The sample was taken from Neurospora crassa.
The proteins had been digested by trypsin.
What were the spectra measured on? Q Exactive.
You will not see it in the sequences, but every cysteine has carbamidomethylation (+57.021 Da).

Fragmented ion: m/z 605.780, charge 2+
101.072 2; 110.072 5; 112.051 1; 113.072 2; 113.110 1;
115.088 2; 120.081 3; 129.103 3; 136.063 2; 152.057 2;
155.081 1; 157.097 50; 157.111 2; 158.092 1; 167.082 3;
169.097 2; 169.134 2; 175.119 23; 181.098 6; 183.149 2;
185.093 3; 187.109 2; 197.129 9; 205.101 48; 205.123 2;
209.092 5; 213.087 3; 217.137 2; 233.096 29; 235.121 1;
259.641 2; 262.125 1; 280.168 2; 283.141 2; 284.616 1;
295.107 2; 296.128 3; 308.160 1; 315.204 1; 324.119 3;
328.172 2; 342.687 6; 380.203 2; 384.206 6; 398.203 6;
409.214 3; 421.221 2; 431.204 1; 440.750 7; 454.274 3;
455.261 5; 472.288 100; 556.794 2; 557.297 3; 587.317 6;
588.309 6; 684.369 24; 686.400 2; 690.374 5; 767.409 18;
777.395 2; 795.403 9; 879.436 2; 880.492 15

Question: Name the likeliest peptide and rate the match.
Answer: TMLT(+79.97)PDPTVR (secure)

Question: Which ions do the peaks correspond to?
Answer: 158.092 y1-NH3, 175.119 y1, 185.093 int PD-CO, 205.101 a2, 213.087 int PD, 233.096 b2, 295.107 int LT(+79.97), 328.172 b3-H2O, 342.687 y6++, 384.206 y7-H3PO4++, 440.750 y8-H3PO4++, 454.274 y4-H2O, 455.261 y4-NH3, 472.288 y4, 556.794 precursor-H3PO4++, 587.317 y5, 684.369 y6, 767.409 y7-H3PO4, 880.492 y8-H3PO4

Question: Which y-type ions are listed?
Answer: y1, y4, y5 and y6.

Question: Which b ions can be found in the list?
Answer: b2.